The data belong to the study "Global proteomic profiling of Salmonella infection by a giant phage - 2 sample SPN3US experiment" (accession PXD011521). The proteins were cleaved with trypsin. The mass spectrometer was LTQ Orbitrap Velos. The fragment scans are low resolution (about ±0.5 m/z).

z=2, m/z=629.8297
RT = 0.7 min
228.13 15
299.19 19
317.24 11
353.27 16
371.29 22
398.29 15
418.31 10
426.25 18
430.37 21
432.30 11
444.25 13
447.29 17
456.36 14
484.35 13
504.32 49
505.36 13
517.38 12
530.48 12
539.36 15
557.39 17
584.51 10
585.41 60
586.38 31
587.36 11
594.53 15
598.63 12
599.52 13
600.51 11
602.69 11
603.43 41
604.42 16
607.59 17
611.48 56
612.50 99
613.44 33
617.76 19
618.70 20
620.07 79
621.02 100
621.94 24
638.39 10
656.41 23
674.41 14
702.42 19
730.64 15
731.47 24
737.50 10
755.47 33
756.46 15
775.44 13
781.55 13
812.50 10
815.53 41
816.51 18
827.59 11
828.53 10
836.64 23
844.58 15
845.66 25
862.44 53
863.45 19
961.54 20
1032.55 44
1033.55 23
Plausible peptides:
#1 GDATVLVVGADNK (90%)
Mods: none | Precursor error: -9.2 ppm | Explained intensity: 32% | Cleavages seen: 5 of 12 | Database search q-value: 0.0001 | Precursor neutral mass: 1257.645 Da | Residues the ladder does not order: G1-V5, A10-K13
Assigned peaks: 447.29 y4; 504.32 y5 +G; 603.43 y6 +V; 702.42 y7 +V; 815.53 y8 +L; 444.25 b5; 557.39 b6 +L; 656.41 b7 +V; 755.47 b8 +V; 812.50 b9 +G; 426.25 b5-H2O; 539.36 b6-H2O; 638.39 b7-H2O; 737.50 b8-H2O; 317.24 a4; 621.02 p-H2O^2; 505.36 y5 M+1; 604.42 y6 M+1; 756.46 b8 M+1; 816.51 y8 M+1